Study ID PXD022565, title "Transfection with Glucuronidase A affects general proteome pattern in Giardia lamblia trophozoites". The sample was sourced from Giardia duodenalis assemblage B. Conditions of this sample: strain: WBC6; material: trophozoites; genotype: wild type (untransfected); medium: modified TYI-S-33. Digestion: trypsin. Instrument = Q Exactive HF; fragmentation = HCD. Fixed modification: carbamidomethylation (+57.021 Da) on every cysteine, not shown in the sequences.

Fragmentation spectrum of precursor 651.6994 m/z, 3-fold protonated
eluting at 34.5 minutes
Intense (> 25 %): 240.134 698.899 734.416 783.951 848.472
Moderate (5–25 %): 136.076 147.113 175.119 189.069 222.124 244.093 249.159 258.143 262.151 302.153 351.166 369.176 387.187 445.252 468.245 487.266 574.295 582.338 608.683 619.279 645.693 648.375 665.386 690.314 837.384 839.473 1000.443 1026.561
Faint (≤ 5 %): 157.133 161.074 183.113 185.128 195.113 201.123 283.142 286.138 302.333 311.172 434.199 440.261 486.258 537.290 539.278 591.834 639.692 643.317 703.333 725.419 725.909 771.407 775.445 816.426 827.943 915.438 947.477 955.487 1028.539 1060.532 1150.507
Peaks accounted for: y1 +R 175.119; y4 +AQA 445.252; y5 +E 574.295; y6 +E 703.333; y7 +L 816.426; y9 +PL 1026.561; y10++ +R 591.834; y11++ +I 648.375; y12++ +T 698.899; y13++ +A 734.416; y14++ +V 783.951; y15++ +E 848.472; y16+++ +K 608.683; b2 +EK 258.143; b3 +E 387.187; b4 +V 486.258; y13-H2O++ 725.419; y13-NH3++ 725.909; y14-NH3++ 775.445; y15-H2O++ 839.473; b2-H2O 240.134; b3-H2O 369.176; b4-H2O 468.245; b5-H2O 539.278; p-H2O+++ 645.693
Candidate sequences: {"EKEVATIRPLLEEAQAR": 0.99}
Modified residues: none; Molecular formula: C84H145N25O28; Monoisotopic mass: 1952.0691 Da; Error: +3.7 ppm; Bond coverage: 13 of 16